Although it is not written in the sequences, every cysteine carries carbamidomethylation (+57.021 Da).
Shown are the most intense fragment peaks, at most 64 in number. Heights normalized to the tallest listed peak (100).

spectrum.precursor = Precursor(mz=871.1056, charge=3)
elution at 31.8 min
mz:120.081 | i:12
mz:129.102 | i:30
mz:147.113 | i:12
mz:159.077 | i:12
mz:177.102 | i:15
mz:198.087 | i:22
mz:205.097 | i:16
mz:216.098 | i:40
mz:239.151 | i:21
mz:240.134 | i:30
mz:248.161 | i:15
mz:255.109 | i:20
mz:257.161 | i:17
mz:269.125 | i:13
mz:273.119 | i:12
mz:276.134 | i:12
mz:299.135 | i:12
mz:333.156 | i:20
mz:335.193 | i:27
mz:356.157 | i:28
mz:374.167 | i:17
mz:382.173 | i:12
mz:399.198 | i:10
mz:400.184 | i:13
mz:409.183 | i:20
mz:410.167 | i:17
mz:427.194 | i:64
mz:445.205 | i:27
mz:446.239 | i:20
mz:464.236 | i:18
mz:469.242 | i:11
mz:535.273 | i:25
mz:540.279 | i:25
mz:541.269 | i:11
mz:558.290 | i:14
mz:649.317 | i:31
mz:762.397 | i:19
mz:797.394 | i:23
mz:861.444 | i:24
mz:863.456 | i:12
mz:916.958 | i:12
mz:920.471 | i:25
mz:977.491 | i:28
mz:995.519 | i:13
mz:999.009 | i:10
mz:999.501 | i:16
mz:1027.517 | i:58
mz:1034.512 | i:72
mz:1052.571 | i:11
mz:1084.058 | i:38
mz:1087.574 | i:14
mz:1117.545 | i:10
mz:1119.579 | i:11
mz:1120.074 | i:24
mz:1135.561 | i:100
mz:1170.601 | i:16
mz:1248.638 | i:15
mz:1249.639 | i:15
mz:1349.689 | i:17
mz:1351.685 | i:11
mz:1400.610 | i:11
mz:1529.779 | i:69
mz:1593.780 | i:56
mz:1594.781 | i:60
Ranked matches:
* GTNTAIGFQKPM[+15.9949]TITGGGTLNAESTK	firm
Theoretical neutral mass: 2610.2959 Da
Cleavages seen: 22 of 25
Protein match: Peptidase (D2S45_08775, A0A425VMX0)
Protein positions: 304-329
Organism: Prevotella intermedia
Neutral mass: 2610.295 Da
Order not fixed by the main ion series: G1-T2, F8-Q9, P11-M12
Ions assigned:
mz:120.081 | i:12 | annotation:Imm-F
mz:129.102 | i:30 | annotation:y1-H2O
mz:147.113 | i:12 | annotation:y1
mz:159.077 | i:12 | annotation:b2
mz:177.102 | i:15 | annotation:int. GF-CO
mz:198.087 | i:22 | annotation:int. TN-H2O
mz:205.097 | i:16 | annotation:int. GF
mz:216.098 | i:40 | annotation:int. TN
mz:239.151 | i:21 | annotation:?
mz:240.134 | i:30 | annotation:?
mz:248.161 | i:15 | annotation:y2
mz:255.109 | i:20 | annotation:b3-H2O
mz:257.161 | i:17 | annotation:int. QK
mz:269.125 | i:13 | annotation:?
mz:273.119 | i:12 | annotation:b3
mz:276.134 | i:12 | annotation:int. FQ
mz:299.135 | i:12 | annotation:?
mz:333.156 | i:20 | annotation:int. GFQ
mz:335.193 | i:27 | annotation:y3
mz:356.157 | i:28 | annotation:b4-H2O
mz:374.167 | i:17 | annotation:b4
mz:382.173 | i:12 | annotation:?
mz:399.198 | i:10 | annotation:?
mz:400.184 | i:13 | annotation:?
mz:409.183 | i:20 | annotation:?
mz:410.167 | i:17 | annotation:?
mz:427.194 | i:64 | annotation:b5-H2O
mz:445.205 | i:27 | annotation:b5
mz:446.239 | i:20 | annotation:int. IGFQ
mz:464.236 | i:18 | annotation:y4
mz:469.242 | i:11 | annotation:?
mz:535.273 | i:25 | annotation:y5
mz:540.279 | i:25 | annotation:b6-H2O
mz:541.269 | i:11 | annotation:?
mz:558.290 | i:14 | annotation:b6
mz:649.317 | i:31 | annotation:y6
mz:762.397 | i:19 | annotation:y7
mz:797.394 | i:23 | annotation:y16++
mz:861.444 | i:24 | annotation:y17++
mz:863.456 | i:12 | annotation:y8
mz:916.958 | i:12 | annotation:?
mz:920.471 | i:25 | annotation:y9
mz:977.491 | i:28 | annotation:y10
mz:995.519 | i:13 | annotation:y20-CH4SO++
mz:999.009 | i:10 | annotation:y19++
mz:999.501 | i:16 | annotation:?
mz:1027.517 | i:58 | annotation:y20++
mz:1034.512 | i:72 | annotation:y11
mz:1052.571 | i:11 | annotation:?
mz:1084.058 | i:38 | annotation:y21++
mz:1087.574 | i:14 | annotation:y22-CH4SO++
mz:1117.545 | i:10 | annotation:y12-H2O
mz:1119.579 | i:11 | annotation:y22++
mz:1120.074 | i:24 | annotation:y22++ 13C
mz:1135.561 | i:100 | annotation:y12
mz:1170.601 | i:16 | annotation:?
mz:1248.638 | i:15 | annotation:y13
mz:1249.639 | i:15 | annotation:y13 13C
mz:1349.689 | i:17 | annotation:y14
mz:1351.685 | i:11 | annotation:?
mz:1400.610 | i:11 | annotation:?
mz:1529.779 | i:69 | annotation:y16-CH4SO
mz:1593.780 | i:56 | annotation:y16
mz:1594.781 | i:60 | annotation:y16 13C

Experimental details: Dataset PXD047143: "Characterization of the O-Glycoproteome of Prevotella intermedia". The analysed material came from Prevotella intermedia ATCC 25611 = DSM 20706. Sample details: strain: ATCC 25611. Protease used: trypsin. The mass spectrometer was Orbitrap Fusion Lumos.